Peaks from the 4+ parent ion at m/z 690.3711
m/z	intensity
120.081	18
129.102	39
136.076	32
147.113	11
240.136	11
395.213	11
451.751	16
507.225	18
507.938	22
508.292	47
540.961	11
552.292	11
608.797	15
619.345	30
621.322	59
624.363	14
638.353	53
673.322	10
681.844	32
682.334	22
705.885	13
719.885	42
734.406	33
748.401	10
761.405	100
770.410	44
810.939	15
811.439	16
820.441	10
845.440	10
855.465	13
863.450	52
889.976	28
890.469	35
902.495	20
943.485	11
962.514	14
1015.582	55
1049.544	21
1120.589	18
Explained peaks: 120.081 -> b2-NH3++; 129.102 -> y1-H2O; 136.076 -> Y immonium; 147.113 -> y1; 395.213 -> b7++; 451.751 -> b8++; 508.292 -> b9++; 621.322 -> y6; 638.353 -> b11++; 719.885 -> b12++; 734.406 -> y7; 761.405 -> b13-H2O++; 770.410 -> b13++; 810.939 -> b14-H2O++; 811.439 -> b14-NH3++; 845.440 -> y8-H2O; 855.465 -> b15++; 863.450 -> y8; 889.976 -> b16-H2O++; 890.469 -> b16-NH3++; 902.495 -> b8; 962.514 -> y9; 1015.582 -> b9; 1049.544 -> y10; 1120.589 -> y11
Potential peptides:
1. RVGPNQHILPYYTVASVELGNTTTK 99%
Share of listed intensity explained: 77%; Bonds covered: 13 of 24; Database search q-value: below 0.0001; Protein: Conserved hypothetical archaeal protein (MMP1223, Q6LXX3)

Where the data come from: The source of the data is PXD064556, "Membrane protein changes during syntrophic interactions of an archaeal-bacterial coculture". Organisms in this study: Nitratidesulfovibrio vulgaris str. Hildenborough and Methanococcus maripaludis S2. Experimental condition: treatment: monoculture; material: whole cells; medium: CCMA medium, anaerobic, 37 °C; time: stationary phase. Protease: trypsin. Spectra were recorded on Orbitrap Exploris 480 using HCD fragmentation.